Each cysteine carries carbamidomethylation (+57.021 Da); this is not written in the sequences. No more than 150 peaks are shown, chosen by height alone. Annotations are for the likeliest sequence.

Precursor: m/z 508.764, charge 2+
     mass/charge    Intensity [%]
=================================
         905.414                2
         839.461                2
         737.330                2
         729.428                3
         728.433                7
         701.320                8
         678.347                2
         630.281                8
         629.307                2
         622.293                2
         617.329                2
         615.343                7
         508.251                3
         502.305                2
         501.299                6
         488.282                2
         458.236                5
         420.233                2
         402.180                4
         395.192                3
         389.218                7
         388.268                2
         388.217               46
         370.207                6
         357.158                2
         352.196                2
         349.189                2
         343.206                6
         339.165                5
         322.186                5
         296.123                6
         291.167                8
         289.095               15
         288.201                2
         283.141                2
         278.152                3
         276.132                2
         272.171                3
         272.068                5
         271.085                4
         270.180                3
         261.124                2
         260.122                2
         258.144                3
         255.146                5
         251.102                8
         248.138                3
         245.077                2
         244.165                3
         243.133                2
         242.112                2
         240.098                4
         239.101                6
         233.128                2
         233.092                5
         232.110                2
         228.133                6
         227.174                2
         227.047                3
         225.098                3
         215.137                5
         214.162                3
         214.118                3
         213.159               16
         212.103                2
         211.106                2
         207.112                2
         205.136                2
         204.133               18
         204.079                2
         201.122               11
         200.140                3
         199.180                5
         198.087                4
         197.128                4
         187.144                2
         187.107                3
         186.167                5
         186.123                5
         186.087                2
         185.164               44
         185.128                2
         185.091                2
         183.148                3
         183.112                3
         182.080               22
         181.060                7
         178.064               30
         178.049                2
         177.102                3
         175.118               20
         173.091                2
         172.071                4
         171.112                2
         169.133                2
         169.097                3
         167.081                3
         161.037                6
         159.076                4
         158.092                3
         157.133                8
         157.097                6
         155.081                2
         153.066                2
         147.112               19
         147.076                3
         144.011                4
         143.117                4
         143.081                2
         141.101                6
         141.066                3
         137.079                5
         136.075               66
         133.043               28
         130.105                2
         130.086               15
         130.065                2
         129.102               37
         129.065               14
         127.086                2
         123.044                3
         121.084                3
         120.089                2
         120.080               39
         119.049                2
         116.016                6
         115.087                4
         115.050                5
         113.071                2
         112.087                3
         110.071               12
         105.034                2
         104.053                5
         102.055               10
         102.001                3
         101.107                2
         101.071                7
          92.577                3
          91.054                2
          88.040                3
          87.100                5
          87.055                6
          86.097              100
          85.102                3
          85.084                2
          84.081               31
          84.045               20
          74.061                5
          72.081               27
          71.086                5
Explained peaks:
147.112	y1
204.133	y2
291.167	y3
388.217	y4
501.299	y5
615.343	y6
728.433	y7
289.095	b2
402.180	b3
629.307	b5
129.102	y1-H2O
130.086	y1-NH3
186.123	y2-H2O
187.107	y2-NH3
370.207	y4-H2O
839.461	y8-NH3
420.233	y8-NH3^2
271.085	b2-H2O
272.068	b2-NH3
133.043	a1
242.112	PSG internal
84.045	imm. Q-NH3
84.081	imm. K-NH3
86.097	imm. L/I
87.055	imm. N
101.071	imm. Q
101.107	imm. K
85.084	imm. K-NH3 iso1
87.100	imm. L/I iso1
130.105	y1-H2O iso1
205.136	y2 iso1
389.218	y4 iso1
502.305	y5 iso1
Top candidate: CQLNLPSGK - very strong, 99%
Modifications: only the fixed ones | Chemical formula: C42H73N13O14S | Monoisotopic mass: 1015.5121 Da | Share of listed intensity explained: 39% | Cleavages seen: 7 of 8 | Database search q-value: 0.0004 | Source protein: Sodium/potassium-transporting ATPase subunit alpha-2 (ATP1A2, P50993) | Location: 553-561 | Taxon: Homo sapiens | Measured neutral mass: 1015.513 Da

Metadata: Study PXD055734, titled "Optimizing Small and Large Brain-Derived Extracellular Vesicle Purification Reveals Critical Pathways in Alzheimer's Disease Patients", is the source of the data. The analysed material came from Homo sapiens. Recorded for this sample: material: brain-derived extracellular vesicles (prefrontal cortex, post-mortem); clinical group: Alzheimer's disease; extract: enriched-large extracellular vesicles; brain dissociation enzyme: collagenase. Cleavage enzyme: trypsin. Data were collected with HCD fragmentation on Q Exactive.